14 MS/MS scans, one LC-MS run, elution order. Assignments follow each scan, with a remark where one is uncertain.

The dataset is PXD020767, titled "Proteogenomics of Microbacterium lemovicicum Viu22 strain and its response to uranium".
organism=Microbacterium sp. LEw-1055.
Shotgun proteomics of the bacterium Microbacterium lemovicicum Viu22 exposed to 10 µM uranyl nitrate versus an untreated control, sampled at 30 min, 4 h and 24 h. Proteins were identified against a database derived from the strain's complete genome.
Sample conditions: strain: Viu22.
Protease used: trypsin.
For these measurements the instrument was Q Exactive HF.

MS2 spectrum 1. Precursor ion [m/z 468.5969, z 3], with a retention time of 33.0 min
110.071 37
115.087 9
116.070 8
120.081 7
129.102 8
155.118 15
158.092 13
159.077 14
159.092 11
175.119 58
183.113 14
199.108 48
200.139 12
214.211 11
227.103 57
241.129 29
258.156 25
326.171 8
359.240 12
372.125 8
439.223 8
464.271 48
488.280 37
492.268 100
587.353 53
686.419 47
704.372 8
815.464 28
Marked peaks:
175.119: y1 +R
359.240: y3 +LA
488.280: y4 +E
587.353: y5 +V
686.419: y6 +V
815.464: y7 +E
258.156: b2 +TR
492.268: b4 +PH
158.092: y1-NH3
241.129: b2-NH3
464.271: a4
199.108: internal PE-CO
227.103: internal PE
326.171: internal PEV
110.071: imm(H)
Sequence: TRPHPEVVELAR
How sure: confident

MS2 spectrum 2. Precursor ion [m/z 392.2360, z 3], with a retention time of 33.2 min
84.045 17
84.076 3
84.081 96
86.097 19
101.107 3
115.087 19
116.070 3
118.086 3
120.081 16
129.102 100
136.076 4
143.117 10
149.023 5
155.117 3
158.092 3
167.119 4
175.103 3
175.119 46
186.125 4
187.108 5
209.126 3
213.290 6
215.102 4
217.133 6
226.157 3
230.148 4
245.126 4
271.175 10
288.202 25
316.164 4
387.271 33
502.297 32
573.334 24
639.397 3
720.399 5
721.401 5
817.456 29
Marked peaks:
175.119: y1 +R
288.202: y2 +I
387.271: y3 +V
502.297: y4 +D
573.334: y5 +A
720.399: y6 +F
817.456: y7 +P
230.148: b2 +TK
158.092: y1-NH3
271.175: y2-NH3
187.108: internal DV-CO
215.102: internal DV
217.133: internal PF-CO
245.126: internal PF
316.164: internal PFA
84.081: imm(K-NH3)
86.097: imm(L/I)
101.107: imm(K)
120.081: imm(F)
Sequence: TKKPFADVIR
How sure: confident

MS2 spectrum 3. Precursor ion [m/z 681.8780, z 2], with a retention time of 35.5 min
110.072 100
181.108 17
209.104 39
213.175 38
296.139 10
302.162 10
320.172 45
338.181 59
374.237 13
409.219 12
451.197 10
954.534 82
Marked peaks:
374.237: y4
954.534: y11
338.181: b3 +LSH
409.219: b4 +A
320.172: b3-H2O
181.108: internal HA-CO
209.104: internal HA
110.072: imm(H)
Sequence: LSHAPGNGAAIGGLK
How sure: tentative

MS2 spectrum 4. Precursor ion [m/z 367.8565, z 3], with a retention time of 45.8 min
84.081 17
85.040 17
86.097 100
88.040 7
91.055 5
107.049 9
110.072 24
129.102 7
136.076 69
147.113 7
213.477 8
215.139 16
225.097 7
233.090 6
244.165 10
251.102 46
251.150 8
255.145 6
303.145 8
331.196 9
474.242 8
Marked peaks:
147.113: y1 +K
244.165: y2 +P
331.196: y3 +S
129.102: y1-H2O
88.040: a1
251.102: a2
225.097: internal HS
251.150: internal LH
84.081: imm(K-NH3)
86.097: imm(L/I)
110.072: imm(H)
136.076: imm(Y)
Sequence: DYIELHSPK
How sure: leaning
Close rivals: DYIEIHSPK [doubtful]
Mass alone cannot separate the I and L versions.

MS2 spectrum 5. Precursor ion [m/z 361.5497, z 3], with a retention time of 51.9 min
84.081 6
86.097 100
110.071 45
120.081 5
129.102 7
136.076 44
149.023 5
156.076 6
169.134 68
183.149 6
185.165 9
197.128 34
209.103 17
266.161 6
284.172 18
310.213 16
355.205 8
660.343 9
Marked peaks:
284.172: y2 +HK
355.205: y3 +A
660.343: y6 +AAY
310.213: b3 +LPV
129.102: y1-H2O
266.161: y2-H2O
183.149: a2
169.134: internal PV-CO
197.128: internal PV
209.103: internal AH
84.081: imm(K-NH3)
86.097: imm(L/I)
110.071: imm(H)
136.076: imm(Y)
Sequence: LPVIAAYAHK
How sure: fairly confident

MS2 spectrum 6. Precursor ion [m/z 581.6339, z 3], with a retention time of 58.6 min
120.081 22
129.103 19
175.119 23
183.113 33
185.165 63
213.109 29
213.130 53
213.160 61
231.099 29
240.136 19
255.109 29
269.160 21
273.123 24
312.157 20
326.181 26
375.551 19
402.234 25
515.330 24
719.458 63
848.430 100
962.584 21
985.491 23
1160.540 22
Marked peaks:
175.119: y1 +R
515.330: y4 +LVQ
848.430: y7 +SMD
985.491: y8 +H
273.123: b4
255.109: b4-H2O
Sequence: GGGTVIVSSHSMDLVQR
How sure: fairly confident

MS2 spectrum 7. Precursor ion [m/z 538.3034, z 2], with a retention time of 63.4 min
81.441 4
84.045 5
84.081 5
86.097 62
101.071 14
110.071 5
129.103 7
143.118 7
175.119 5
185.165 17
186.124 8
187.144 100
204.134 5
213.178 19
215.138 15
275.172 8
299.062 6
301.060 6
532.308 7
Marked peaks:
204.134: y2 +GK
275.172: y3 +A
532.308: y6 +GSL
215.138: b2 +TL
129.103: y1-H2O
186.124: y2-H2O
187.144: a2
84.081: imm(K-NH3)
86.097: imm(L/I)
Sequence: TLDTLGSLAGK
How sure: fairly confident

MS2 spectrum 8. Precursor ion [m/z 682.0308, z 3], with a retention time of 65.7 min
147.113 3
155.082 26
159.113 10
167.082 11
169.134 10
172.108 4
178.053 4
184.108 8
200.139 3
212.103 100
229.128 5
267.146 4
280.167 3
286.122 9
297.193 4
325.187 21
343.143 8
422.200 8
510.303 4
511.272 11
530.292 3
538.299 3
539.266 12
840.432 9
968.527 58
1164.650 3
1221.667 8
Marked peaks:
147.113: y1 +K
530.292: y6
968.527: y11
1164.650: y13 +PV
1221.667: y14 +G
538.299: b6
200.139: y2-H2O
510.303: a6
286.122: internal PGM
325.187: internal PNI
343.143: internal PGMG
539.266: internal PGMGPV
Sequence: GGVPNIPGMGPVPGAGRPGASAK
How sure: fairly confident

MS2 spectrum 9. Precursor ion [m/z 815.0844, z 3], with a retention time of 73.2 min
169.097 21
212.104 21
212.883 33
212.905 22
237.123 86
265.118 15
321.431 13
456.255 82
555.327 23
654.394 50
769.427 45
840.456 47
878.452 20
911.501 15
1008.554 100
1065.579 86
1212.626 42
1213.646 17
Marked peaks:
456.255: y4
555.327: y5 +V
654.394: y6 +V
769.427: y7 +D
840.456: y8 +A
911.501: y9 +A
1008.554: y10 +P
1065.579: y11 +G
1212.626: y12 +F
265.118: b2 +TY
237.123: a2
169.097: internal PA
Sequence: TYPRPASSAAASAFGPAADVVPSPR
How sure: fairly confident

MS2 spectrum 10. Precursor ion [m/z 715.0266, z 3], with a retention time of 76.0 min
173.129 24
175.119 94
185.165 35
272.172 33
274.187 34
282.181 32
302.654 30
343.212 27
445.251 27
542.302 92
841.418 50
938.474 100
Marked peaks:
175.119: y1 +R
272.172: y2 +P
343.212: y3 +A
542.302: y6 +GAA
841.418: y9 +GNQ
938.474: y10 +P
445.251: b4
282.181: internal PLA
Sequence: YPLALGQGNFGSPGNQGAAAPR
How sure: fairly confident

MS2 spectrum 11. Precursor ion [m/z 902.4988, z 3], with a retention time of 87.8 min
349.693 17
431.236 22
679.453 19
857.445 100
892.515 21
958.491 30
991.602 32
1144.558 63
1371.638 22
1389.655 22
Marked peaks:
431.236: y4
857.445: y8
958.491: y9 +T
1144.558: y11 +GE
1389.655: y14 +SGT
892.515: b10
991.602: b11 +V
1371.638: y14-H2O
Sequence: APASVKPGALVIVLSGTGETPETVQAGR
How sure: fairly confident

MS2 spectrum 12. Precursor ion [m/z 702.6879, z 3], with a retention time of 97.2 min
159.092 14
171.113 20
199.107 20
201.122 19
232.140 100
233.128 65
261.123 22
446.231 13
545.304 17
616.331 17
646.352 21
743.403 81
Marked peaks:
232.140: y2 +GR
446.231: y4 +VD
545.304: y5 +V
646.352: y6 +T
743.403: y7 +P
171.113: b2 +VA
199.107: internal PT
201.122: internal TV
233.128: internal PY-CO
261.123: internal PY
616.331: internal PYLEL
Sequence: VAPYLELDSDPYPTVVDGR
How sure: fairly confident

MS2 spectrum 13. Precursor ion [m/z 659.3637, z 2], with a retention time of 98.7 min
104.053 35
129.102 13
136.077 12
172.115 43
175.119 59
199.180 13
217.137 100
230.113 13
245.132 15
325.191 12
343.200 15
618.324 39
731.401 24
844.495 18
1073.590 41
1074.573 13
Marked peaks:
175.119: y1 +R
618.324: y6
731.401: y7 +L
844.495: y8 +L
1073.590: y11 +SAA
245.132: b2 +MI
217.137: a2
230.113: internal SAA
343.200: internal ISAA
104.053: imm(M)
Sequence: MISAALLGALSDR
How sure: fairly confident

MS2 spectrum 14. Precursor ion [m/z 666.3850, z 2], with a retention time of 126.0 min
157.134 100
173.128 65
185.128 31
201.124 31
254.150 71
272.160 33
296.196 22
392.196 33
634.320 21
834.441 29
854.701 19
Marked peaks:
392.196: y3 +NMK
634.320: y5 +LE
834.441: y7 +TV
185.128: b2 +AL
272.160: b3 +S
254.150: b3-H2O
157.134: a2
173.128: internal LS-CO
201.124: internal LS
Sequence: ALSLLTVLENMK
How sure: fairly confident